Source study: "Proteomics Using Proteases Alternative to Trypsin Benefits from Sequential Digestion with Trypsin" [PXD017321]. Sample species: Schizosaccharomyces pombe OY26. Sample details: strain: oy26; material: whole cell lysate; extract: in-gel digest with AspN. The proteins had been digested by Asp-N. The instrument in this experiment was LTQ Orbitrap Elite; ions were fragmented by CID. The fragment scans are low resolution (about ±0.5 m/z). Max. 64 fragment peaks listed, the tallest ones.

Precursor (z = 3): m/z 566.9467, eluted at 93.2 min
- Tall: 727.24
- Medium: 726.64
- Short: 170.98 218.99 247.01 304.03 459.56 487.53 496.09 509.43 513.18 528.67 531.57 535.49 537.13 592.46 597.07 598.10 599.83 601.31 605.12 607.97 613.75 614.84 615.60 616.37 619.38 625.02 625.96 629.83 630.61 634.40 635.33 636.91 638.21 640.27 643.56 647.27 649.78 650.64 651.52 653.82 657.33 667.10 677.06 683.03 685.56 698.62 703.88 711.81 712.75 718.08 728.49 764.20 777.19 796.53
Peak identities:
625.02  y11++
698.62  y12++ +F
727.24  y13++ +G
247.01  b2+ +DM
218.99  a2+
Assignment: DMGFEPQIRHIVEGA, 90%
Modifications: none
Error: -0.7 ppm
Protein: ATP-dependent RNA helicase ded1 (ded1, O13370)
Position in protein: 343-357
Protein's organism: Schizosaccharomyces pombe
Observed mass: 1697.818 Da
Order taken from the database: D1-M2, E5-A15